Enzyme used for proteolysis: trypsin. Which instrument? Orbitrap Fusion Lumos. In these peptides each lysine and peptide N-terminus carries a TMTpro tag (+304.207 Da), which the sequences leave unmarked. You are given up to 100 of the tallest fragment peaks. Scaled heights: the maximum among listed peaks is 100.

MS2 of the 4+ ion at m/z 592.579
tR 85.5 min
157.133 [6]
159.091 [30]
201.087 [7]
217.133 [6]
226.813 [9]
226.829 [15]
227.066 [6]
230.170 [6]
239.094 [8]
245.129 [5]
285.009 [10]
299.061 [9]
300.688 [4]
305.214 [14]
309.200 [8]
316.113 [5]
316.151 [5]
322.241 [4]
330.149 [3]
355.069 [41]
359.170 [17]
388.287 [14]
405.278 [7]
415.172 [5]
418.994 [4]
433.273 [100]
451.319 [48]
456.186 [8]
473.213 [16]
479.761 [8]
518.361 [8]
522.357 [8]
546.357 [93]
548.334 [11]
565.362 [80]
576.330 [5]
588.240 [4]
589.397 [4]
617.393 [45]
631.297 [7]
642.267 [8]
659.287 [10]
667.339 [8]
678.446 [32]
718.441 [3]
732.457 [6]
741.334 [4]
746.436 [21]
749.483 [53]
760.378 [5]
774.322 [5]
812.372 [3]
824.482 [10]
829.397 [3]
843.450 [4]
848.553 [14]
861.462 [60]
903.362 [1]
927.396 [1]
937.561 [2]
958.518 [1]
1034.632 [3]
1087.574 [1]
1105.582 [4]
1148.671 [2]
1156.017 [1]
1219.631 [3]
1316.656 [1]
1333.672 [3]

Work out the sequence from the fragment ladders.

Precursor at m/z 592.579 and 4+, hence neutral mass 2366.287 Da.

We read the y series from the C-terminus, starting from water plus a proton (19.018):
y1 451.319: +432.301 = K(+304.21)
y2 565.362: +114.043 = N
y3 678.446: +113.084 = L/I
y4 749.483: +71.037 = A
y5 848.553: +99.070 = V
y6 1034.632: +186.079 = W
y7 1148.671: +114.039 = N
The last y ion falls 1218.62 short of MH+, which corresponds to an unassigned stretch

The b-ion series, read from the N-terminus, with a start of 1.007 (one proton):
b1 433.273: +432.266 = Q with the terminal +304.21
b2 546.357: +113.084 = L/I
b3 617.393: +71.036 = A
b4 746.436: +129.043 = E
b5 861.462: +115.026 = D
b6 958.518: +97.056 = P
b7 1105.582: +147.064 = F
b8 1219.631: +114.049 = N
b9 1333.672: +114.041 = N

Calculated mass 2366.288 Da; matched peptide QLAEDPFNNWVALNK. The mass differences alone cannot distinguish L from I.

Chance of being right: 0.99
Peak identities: 159.091 [Imm-W], 201.087 [internal AE], 217.133 [internal PF-CO], 245.129 [internal PF], 305.214 [whole tag], 316.113 [internal AED], 359.170 [internal PFN], 405.278 [a1], 415.172 [internal NNW], 433.273 [b1], 451.319 [y1], 473.213 [internal PFNN], 518.361 [a2], 546.357 [b2], 548.334 [y2-NH3], 565.362 [y2], 589.397 [a3], 617.393 [b3], 678.446 [y3], 718.441 [a4], 732.457 [y4-NH3], 746.436 [b4], 749.483 [y4], 843.450 [b5-H2O], 848.553 [y5], 861.462 [b5], 958.518 [b6], 1034.632 [y6], 1087.574 [b7-H2O], 1105.582 [b7], 1148.671 [y7], 1219.631 [b8], 1333.672 [b9]